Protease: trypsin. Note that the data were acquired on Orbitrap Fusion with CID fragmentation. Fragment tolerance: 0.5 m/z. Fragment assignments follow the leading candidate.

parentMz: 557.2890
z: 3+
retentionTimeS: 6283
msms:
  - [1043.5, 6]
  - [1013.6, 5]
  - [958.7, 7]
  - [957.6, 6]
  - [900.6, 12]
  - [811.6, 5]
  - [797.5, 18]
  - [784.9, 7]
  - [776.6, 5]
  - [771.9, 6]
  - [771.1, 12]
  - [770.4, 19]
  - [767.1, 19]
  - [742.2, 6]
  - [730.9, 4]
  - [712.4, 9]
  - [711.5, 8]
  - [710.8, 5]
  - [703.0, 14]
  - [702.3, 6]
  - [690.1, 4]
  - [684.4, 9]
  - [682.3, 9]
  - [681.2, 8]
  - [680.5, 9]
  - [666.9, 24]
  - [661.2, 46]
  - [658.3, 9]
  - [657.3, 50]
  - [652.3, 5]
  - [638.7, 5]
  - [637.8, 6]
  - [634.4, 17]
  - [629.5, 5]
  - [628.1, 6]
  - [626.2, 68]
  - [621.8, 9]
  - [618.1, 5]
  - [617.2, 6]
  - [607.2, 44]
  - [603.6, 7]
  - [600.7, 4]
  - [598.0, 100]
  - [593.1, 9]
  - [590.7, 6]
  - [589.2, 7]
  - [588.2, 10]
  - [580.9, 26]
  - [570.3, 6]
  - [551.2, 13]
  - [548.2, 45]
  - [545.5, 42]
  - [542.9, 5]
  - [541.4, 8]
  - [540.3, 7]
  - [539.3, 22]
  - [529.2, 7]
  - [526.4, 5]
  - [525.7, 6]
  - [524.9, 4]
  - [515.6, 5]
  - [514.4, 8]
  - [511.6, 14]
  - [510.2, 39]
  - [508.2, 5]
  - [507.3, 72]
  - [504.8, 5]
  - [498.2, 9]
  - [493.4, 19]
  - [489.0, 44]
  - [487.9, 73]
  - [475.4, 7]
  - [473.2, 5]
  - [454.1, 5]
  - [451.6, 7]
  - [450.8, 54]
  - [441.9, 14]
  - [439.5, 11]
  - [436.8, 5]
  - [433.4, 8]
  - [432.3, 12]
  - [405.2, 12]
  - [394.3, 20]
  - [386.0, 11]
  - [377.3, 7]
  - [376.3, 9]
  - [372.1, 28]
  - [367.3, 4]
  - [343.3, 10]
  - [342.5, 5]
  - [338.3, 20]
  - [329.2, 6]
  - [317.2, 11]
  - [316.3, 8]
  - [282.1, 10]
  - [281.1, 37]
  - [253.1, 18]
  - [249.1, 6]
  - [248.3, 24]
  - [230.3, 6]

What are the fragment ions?
- y2, 338.3
- y4, 510.2
- y5, 657.3
- y6, 770.4
- y6 2+, 386.0
- y9, 1043.5
- b1, 367.3
- b2, 514.4
- b4, 684.4
- b6, 900.6
- b7, 1013.6
- b7 2+, 507.3
- b8 2+, 580.9
- b10 2+, 666.9
- b7-H2O 2+, 498.2
- y5 iso1, 658.3

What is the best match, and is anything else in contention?
(+229.16)-HFLGSELFGDYR (very strong, 99%)

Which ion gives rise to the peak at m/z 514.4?
It is b2 at m/z 514.4: the first 2 residues (HF), charge 1+.

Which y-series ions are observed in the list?
y2, y4, y5, y6 and y9.

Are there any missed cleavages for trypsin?
It has none.